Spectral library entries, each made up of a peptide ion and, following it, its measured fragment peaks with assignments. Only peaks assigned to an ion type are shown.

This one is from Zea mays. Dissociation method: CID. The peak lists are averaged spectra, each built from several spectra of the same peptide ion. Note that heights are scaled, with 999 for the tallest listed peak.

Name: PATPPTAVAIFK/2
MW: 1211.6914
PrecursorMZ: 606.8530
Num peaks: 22
294.177 101 y2
423.751 92 y8^2
440.245 75 internal PTAVA
466.257 84 internal PPTAV
472.276 693 y9^2
478.295 74 y4
513.795 135 y10-H2O^2
522.801 115 y10^2
537.296 150 internal PPTAVA
553.326 49 internal PTAVAI
577.367 64 y5
597.837 205 precursor-H2O^2
636.324 52 b7
648.399 71 y6
749.447 136 y7
788.418 58 b9-H2O
806.428 112 b9
846.497 580 y8
919.516 85 b10
943.549 999 y9
1044.596 223 y10
1115.633 140 y11
Confidence in the match: almost certain, 99%

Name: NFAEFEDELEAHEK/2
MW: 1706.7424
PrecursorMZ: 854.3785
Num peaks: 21
234.118 504 a2
262.113 414 b2
333.149 361 b3
413.208 263 y3
462.189 563 b4
484.242 385 y4
591.237 138 b5-H2O
595.272 160 y5-H2O
609.255 287 b5
613.283 518 y5
723.811 545 y12^2
726.367 459 y6
738.292 251 b6
797.346 337 y13^2
845.366 376 precursor-H2O^2
845.853 581 precursor-NH3^2
970.436 999 y8
1099.477 606 y9
1246.548 553 y10
1375.587 326 y11
1446.628 174 y12
Confidence in the match: almost certain, 99%

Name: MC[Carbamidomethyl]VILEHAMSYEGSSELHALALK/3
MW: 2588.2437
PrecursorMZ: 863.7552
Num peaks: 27
292.075 626 b2
391.138 999 b3
504.225 574 b4
515.348 553 y5
563.307 739 y11^2
586.756 370 b10^2
587.260 384 b10^2 M+1
617.302 395 b5
652.404 727 y6
732.807 513 b12^2
733.304 716 b12^2 M+1
746.348 472 b6
765.481 397 y7
894.539 314 y8
922.444 600 y17^2
981.557 614 y9
986.976 614 y18^2
987.464 724 y18^2 M+1
1043.491 261 y19^2
1044.006 597 y19^2 M+1
1085.474 511 b9
1091.537 390 y20-NH3^2
1100.052 572 y20^2
1125.605 590 y11
1126.623 394 y11 M+1
1149.579 530 y21^2
1172.510 249 b10
Confidence in the match: almost certain, 99%

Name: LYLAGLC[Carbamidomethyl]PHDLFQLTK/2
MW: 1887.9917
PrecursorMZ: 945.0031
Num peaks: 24
249.156 282 a2
277.149 336 b2
361.238 242 y3
390.234 407 b3
405.208 196 internal YLAG
461.267 238 b4
489.291 207 y4
518.290 484 b5
603.376 300 a6
629.805 192 y10^2
631.373 341 b6
636.366 309 y5
714.859 336 y12^2
749.444 203 y6
750.377 515 y13^2
763.412 170 a7
791.402 291 b7
806.922 640 y14^2
864.473 164 y7
888.451 259 b8
935.985 139 precursor-H2O^2
1001.526 168 y8
1098.580 999 y9
1258.604 417 y10
Confidence in the match: almost certain, 99%

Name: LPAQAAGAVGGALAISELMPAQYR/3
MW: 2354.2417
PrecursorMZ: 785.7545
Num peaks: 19
338.173 32 y2
383.186 43 y6^2
466.232 39 y3
552.305 78 b6
617.295 49 y5-NH3
634.320 999 y5
680.359 135 b8
765.359 581 y6
779.431 165 b9
836.446 45 b10
878.441 393 y7
893.472 221 b11
964.508 567 b12
1007.482 181 y8
1077.592 112 b13
1094.515 452 y9
1148.627 183 b14
1207.600 110 y10
1278.636 57 y11
Confidence in the match: almost certain, 98%